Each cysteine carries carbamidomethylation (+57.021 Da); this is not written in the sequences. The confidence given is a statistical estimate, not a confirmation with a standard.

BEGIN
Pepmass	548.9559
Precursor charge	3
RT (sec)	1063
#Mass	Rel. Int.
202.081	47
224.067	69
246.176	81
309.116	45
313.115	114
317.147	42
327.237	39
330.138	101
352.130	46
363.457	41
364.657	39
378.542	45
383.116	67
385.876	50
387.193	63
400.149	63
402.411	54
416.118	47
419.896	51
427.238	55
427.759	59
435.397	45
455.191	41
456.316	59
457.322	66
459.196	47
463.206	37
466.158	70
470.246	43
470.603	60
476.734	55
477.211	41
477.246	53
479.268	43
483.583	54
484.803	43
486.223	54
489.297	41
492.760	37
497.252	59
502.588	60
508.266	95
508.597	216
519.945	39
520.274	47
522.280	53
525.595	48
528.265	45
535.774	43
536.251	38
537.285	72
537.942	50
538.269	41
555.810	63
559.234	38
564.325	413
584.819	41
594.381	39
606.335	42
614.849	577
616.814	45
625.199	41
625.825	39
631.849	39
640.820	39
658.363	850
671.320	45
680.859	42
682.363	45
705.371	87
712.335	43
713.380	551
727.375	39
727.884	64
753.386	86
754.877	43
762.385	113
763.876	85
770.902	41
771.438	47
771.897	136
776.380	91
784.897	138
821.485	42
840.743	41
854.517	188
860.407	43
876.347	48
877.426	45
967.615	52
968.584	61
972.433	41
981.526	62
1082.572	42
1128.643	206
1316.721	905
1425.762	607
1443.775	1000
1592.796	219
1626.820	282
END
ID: SNQSTCINQRPLVK (near certain)
Chemical formula: C67H117N23O23S | Monoisotopic mass: 1643.8413 Da | Mass error: +2.8 ppm | Explained intensity: 45% | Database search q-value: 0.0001 | Source protein: DNA-directed RNA polymerase subunit beta (rpoB, B8GZW7) | Residues: 765-778 | Organism: Caulobacter vibrioides | Measured neutral mass: 1643.846 Da
Peak identities:
y4 456.32
y7 854.52
y7^2 427.76
y8 967.62
y9^2 564.33
y10^2 614.85
y11^2 658.36
y12 1443.78
y13^3 519.95
b2 202.08
b3 330.14
y9-17^2 555.81
y10-17^2 606.34
y12-18 1425.76
y12-18^2 713.38
y13-17^2 770.90
b3-17 313.12
b4-17 400.15
internal QST 317.15

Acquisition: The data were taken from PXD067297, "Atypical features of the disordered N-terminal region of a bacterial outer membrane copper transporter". Sample source (organism): Caulobacter vibrioides NA1000. Conditions of this sample: strain: NA1000; medium: PYE. Peptides were generated by digestion with trypsin. Acquisition was done on timsTOF Pro.